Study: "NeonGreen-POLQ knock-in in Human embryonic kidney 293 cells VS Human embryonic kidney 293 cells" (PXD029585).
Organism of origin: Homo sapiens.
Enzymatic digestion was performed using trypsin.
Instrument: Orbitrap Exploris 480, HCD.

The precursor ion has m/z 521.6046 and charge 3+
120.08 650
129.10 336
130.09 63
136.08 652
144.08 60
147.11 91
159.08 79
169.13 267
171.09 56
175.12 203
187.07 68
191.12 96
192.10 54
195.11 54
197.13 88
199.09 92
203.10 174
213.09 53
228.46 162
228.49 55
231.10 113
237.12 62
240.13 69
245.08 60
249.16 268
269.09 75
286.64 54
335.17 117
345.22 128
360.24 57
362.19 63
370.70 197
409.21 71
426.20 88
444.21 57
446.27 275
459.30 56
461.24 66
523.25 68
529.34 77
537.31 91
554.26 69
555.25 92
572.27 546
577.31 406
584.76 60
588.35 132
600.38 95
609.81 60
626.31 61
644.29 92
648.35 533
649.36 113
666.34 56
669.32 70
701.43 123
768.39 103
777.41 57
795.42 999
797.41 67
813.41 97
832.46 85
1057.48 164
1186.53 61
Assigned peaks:
795.42,y7
120.08,Imm-F
572.27,b5
648.35,y6
577.31,y5
446.27,y4
169.13,int. PV-CO
175.12,y1
345.22,y3
335.17,b6(2+)
768.39,b7
555.25,b5-NH3
426.20,b4-H2O
197.13,int. PV
159.08,a2
669.32,b6
554.26,b5-H2O
187.07,b2
777.41,y7-H2O
444.21,b4
286.64,b5(2+)
Match: GEKEQPVFAMTGLR [confident, 99%]
Explained intensity: 52%; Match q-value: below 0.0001; Protein match: Acylglycerol kinase, mitochondrial (AGK, Q53H12)
Apparently also in the isolation window: LYTEDEFEKFDK (3+), giving y1 147.11, y3 409.21, y5 666.34, y6 813.41, y8 1057.48, y9 1186.53